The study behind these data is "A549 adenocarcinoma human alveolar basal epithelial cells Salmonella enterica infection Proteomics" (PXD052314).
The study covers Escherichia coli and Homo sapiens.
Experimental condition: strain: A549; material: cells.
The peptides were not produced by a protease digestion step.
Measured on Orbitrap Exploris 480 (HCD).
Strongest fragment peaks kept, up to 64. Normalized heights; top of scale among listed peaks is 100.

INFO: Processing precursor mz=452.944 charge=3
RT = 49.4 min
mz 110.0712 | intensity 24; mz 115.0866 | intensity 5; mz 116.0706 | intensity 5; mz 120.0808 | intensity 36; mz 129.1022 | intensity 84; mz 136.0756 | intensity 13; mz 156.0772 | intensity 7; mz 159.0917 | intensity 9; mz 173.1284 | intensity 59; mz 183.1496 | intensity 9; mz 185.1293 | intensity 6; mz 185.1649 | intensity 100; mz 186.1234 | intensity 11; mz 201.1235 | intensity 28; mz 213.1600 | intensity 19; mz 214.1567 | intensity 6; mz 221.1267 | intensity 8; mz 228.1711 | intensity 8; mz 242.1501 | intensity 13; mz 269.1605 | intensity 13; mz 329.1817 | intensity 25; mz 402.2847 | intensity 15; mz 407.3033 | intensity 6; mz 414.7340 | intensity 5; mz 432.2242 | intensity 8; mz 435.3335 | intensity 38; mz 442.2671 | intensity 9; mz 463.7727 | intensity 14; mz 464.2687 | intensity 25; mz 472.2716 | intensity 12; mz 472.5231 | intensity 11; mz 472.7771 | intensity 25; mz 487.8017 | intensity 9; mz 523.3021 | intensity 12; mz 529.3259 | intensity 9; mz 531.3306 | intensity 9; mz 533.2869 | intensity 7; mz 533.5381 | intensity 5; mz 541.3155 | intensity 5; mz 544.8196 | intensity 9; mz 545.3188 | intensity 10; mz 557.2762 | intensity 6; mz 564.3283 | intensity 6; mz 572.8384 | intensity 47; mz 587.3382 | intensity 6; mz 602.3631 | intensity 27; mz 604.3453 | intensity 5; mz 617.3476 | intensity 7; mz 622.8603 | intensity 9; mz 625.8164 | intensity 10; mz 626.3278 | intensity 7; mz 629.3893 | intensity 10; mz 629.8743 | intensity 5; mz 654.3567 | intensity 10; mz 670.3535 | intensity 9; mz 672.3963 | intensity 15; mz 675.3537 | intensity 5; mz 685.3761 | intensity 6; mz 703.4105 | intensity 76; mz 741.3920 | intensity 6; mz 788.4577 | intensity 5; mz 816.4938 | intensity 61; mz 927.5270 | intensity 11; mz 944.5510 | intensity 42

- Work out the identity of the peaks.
  a2 185.1649, y6 703.4105, y7 816.4938, int. IS-CO 173.1284, y10++ 572.8384, y8 944.5510, int. IS 201.1235, y5 602.3631, y8++ 472.7771, int. SLQ 329.1817, y8-NH3++ 464.2687, b2 213.1600, y3 402.2847, y8-H2O++ 463.7727, int. LQ 242.1501, y8-NH3 927.5270, y11++ 629.3893, y4 531.3306, int. ISLQ 442.2671, y9++ 529.3259, int. LQ-CO 214.1567, y10-NH3++ 564.3283

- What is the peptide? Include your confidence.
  {"VISLQLTAEKRV": "99%"}